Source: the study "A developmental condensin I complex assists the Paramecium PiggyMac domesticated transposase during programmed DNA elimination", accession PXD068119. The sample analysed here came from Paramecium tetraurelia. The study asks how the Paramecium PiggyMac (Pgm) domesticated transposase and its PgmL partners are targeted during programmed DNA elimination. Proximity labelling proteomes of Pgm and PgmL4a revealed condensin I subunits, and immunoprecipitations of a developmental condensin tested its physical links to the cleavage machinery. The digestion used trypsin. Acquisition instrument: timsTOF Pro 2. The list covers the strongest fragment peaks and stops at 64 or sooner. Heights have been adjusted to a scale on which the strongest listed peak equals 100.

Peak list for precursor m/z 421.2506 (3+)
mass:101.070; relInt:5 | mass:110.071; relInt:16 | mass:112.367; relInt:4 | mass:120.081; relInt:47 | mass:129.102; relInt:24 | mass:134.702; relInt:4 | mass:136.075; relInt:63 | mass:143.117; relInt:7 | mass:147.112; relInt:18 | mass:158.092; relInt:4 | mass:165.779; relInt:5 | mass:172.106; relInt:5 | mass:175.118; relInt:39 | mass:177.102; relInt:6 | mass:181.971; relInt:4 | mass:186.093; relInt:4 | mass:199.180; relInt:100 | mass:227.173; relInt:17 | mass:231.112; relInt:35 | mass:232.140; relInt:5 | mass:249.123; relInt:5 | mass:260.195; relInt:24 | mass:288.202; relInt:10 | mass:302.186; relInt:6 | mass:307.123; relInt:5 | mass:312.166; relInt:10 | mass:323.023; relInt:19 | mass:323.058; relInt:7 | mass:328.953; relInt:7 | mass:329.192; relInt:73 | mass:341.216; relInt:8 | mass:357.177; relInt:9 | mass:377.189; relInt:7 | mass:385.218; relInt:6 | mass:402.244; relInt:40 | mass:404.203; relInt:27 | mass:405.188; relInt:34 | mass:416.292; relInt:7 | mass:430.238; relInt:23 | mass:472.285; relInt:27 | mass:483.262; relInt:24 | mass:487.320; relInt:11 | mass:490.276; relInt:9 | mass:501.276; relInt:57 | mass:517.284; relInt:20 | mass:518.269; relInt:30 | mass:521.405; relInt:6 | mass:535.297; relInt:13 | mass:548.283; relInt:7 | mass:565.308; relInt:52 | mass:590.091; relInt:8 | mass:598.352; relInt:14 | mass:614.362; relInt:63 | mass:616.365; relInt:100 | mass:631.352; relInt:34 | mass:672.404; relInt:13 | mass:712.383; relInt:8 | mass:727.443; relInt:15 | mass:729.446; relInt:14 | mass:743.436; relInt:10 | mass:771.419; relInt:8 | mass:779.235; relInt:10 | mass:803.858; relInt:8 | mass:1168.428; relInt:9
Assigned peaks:
a1	101.070
imm(H)	110.071
a2	158.092
y1	175.118
y2	232.140
y3-NH3	312.166
y3	329.192
b4-H2O	404.203
b4-NH3	405.188
y4	430.238
y5-H2O	483.262
y5	501.276
b5-H2O	517.284
b5-NH3	518.269
b5	535.297
y6	614.362
b6-NH3	631.352
y7	727.443
Peptide call: QGVHIIIATPGR (very high)
Modified residues: none | Elemental formula: C56H96N18O15 | Intensity explained: 38% | Bonds covered: 7 of 11 | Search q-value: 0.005 | Measured neutral mass: 1260.730 Da | Order taken from the database: Q1-I5